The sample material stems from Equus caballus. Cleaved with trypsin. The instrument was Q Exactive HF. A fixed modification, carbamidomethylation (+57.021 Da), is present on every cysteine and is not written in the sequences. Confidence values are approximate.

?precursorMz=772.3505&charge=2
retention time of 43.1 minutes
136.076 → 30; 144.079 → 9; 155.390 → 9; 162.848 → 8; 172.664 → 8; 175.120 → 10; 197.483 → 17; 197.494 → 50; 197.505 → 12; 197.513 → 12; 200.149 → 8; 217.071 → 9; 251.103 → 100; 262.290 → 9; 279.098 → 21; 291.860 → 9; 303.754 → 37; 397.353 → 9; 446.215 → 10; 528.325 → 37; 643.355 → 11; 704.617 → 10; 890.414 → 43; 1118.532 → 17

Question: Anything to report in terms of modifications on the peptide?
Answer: None.

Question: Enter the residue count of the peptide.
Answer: 12 residues.

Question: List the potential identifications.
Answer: DYFDISCDKPQR
Reliability: almost certain, 99%
Not ruled out: none close

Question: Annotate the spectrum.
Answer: 175.120 -> y1, 528.325 -> y4, 643.355 -> y5, 890.414 -> y7, 1118.532 -> y9, 279.098 -> b2, 251.103 -> a2, 136.076 -> imm Y

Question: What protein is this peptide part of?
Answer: Uncharacterized protein (A0A3Q2LB81), residues 171 to 182.

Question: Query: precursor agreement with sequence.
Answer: A theoretical m/z of 772.3459 puts the error at +5.9 ppm.

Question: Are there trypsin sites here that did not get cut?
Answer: It has none.

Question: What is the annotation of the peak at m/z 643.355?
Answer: Ion y5 is the peak at m/z 643.355: the last 5 residues (DKPQR), charge 1+.